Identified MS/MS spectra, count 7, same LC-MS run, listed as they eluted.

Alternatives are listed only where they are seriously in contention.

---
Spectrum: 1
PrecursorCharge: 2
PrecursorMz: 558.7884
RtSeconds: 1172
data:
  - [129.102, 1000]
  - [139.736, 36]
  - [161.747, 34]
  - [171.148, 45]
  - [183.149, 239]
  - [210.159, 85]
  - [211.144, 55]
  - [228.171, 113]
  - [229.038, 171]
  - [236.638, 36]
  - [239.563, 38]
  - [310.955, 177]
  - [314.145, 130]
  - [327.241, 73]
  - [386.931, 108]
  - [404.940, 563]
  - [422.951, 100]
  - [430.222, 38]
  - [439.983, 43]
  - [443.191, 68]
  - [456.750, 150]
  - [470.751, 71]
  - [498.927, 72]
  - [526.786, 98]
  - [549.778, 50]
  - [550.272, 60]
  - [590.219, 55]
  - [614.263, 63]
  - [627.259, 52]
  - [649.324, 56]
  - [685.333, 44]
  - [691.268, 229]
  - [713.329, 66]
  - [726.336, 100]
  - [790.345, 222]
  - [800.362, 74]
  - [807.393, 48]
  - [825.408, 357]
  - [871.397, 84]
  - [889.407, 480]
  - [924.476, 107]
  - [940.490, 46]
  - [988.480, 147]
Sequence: KVVVTM(+15.99)EHSA (confidence 99%)
Molecular formula: C47H81N13O16S
Error: -2.0 ppm
Share of listed intensity explained: 41%
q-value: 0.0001
Peaks accounted for:
889.407 y8
825.408 y8-CH4SO
691.268 y6
790.345 y7
988.480 y9
314.145 y3
228.171 b2
924.476 y9-CH4SO
210.159 b2-H2O
871.397 y8-H2O
327.241 b3
470.751 b8^2
443.191 y4
550.272 precursor-NH3^2
211.144 b2-NH3
590.219 y5
549.778 precursor-H2O^2
940.490 b8

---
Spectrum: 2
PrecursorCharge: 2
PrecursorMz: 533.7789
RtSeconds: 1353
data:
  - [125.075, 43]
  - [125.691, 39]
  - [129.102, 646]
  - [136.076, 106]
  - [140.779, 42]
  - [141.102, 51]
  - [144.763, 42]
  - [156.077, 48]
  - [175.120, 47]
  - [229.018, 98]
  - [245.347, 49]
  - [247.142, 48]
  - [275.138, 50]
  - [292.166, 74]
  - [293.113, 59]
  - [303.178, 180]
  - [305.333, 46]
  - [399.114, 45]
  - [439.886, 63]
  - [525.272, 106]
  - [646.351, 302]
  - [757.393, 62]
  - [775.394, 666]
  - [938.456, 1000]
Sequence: KYEITEQR (confidence 99%)
Molecular formula: C46H75N13O16
Error: -2.1 ppm
Share of listed intensity explained: 66%
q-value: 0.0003
Peaks accounted for:
938.456 y7
775.394 y6
646.351 y5
303.178 y2
136.076 imm. Y
525.272 precursor-NH3^2
292.166 b2
293.113 internal YE
275.138 b2-NH3
175.120 y1

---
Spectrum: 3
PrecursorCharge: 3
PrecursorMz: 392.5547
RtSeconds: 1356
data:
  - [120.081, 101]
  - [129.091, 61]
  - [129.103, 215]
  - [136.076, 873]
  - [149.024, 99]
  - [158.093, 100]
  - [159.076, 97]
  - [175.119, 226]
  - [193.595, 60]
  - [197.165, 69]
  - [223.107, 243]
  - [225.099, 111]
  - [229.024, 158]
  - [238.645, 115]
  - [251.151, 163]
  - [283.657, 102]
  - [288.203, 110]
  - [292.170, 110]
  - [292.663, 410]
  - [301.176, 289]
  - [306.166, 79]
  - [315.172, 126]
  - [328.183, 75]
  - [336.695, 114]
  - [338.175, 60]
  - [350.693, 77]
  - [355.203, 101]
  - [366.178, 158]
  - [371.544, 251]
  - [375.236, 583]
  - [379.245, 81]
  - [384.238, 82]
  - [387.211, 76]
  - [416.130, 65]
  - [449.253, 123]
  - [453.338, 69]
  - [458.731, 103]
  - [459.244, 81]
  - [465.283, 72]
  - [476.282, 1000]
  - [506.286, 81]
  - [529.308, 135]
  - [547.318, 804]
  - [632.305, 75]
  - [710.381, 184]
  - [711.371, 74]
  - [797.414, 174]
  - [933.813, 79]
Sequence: KLHSYATSIR (confidence 99%)
Molecular formula: C52H86N16O15
Error: -3.0 ppm
Share of listed intensity explained: 59%
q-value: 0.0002
Peaks accounted for:
476.282 y4
136.076 imm. Y
547.318 y5
375.236 y3
175.119 y1
710.381 y6
797.414 y7
251.151 internal LH
529.308 y5-H2O
315.172 b5^2
449.253 b4-NH3
238.645 y4^2
225.099 internal HS
288.203 y2
458.731 y8-H2O^2
158.093 y1-NH3
379.245 b3
306.166 b5-H2O^2
350.693 b6^2

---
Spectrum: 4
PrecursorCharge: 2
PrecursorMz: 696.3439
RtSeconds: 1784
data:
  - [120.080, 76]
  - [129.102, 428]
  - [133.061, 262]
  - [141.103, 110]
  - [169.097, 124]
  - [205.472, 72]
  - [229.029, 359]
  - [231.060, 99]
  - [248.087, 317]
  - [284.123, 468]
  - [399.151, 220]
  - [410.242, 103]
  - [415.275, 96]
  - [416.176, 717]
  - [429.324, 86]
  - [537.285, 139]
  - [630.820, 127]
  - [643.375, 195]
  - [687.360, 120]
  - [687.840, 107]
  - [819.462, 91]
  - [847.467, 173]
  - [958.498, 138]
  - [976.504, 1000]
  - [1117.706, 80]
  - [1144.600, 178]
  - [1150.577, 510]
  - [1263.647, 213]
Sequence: KKGTVEGFEPADN (confidence 99%)
Molecular formula: C60H94N16O22
Error: +0.3 ppm
Share of listed intensity explained: 64%
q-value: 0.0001
Peaks accounted for:
976.504 b9
416.176 y4
284.123 internal PAD
248.087 y2
133.061 y1
399.151 y4-NH3
643.375 b6
1144.600 b11
847.467 b8
537.285 b10^2
958.498 b9-H2O
169.097 internal PA
141.103 internal PA-CO
231.060 y2-NH3
120.080 imm. F

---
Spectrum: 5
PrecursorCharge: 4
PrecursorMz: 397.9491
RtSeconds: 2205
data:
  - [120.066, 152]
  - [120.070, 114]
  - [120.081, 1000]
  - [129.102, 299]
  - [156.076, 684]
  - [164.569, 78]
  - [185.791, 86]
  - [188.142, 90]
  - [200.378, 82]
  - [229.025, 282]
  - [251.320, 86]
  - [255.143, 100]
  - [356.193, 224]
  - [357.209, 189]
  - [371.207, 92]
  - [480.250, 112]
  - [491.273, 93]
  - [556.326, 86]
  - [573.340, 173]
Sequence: KKHEAFETDFTVH (confidence 90%)
Molecular formula: C72H105N19O22
Error: -0.5 ppm
Share of listed intensity explained: 60%
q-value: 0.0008
Peaks accounted for:
120.081 imm. F
156.076 y1
129.102 b2^2
356.193 y3
255.143 y2
371.207 b6^2

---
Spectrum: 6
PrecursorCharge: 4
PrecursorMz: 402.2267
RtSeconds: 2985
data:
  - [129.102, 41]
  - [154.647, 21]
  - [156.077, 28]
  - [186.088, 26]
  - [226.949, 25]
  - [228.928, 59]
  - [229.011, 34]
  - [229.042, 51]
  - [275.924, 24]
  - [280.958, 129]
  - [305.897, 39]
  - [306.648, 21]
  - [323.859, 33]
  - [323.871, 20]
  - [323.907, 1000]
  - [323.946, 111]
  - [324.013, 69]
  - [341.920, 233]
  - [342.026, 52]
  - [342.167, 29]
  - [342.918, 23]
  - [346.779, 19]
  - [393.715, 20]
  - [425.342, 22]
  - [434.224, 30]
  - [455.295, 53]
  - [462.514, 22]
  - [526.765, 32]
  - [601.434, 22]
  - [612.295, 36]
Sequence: KVVAGVANALAHRYH (confidence 90%)
Molecular formula: C72H116N24O18
Error: -7.6 ppm
Share of listed intensity explained: 10%
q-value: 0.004
Peaks accounted for:
455.295 b5
612.295 y4
526.765 y9^2
434.224 y7^2
342.167 y5^2
156.077 y1
306.648 y4^2

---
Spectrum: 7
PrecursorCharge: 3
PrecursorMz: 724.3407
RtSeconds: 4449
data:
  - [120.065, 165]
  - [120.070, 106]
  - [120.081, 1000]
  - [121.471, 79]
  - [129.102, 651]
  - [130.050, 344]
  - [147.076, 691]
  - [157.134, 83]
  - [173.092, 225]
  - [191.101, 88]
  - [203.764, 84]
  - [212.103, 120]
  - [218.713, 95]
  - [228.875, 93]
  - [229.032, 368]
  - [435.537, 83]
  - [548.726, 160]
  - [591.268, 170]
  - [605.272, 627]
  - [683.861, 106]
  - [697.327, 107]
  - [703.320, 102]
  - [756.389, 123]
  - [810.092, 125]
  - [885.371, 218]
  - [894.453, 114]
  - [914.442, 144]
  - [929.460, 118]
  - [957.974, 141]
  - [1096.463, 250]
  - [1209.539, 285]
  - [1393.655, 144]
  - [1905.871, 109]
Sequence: KSFC(+57.02)SM(+15.99)AGPNLIAIGSSESAQ (confidence 90%)
Molecular formula: C90H147N25O33S2
Error: -1.5 ppm
Share of listed intensity explained: 54%
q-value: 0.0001
Peaks accounted for:
120.081 imm. F
147.076 y1
605.272 b11^2
130.050 y1-NH3
1209.539 b11
1096.463 b10
885.371 b8
548.726 b10^2
1393.655 b13
212.103 internal PN
697.327 b13^2

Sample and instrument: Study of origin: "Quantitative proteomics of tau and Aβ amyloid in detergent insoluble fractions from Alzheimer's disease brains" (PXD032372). The biological material was derived from Homo sapiens. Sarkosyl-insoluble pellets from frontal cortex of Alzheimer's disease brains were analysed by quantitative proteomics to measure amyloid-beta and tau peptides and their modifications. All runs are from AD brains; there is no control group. Sample details: material: frontal cortex; clinical group: Alzheimer's disease. Enzyme: Lys-N. For these measurements the instrument was Orbitrap Eclipse and fragmentation was done by HCD.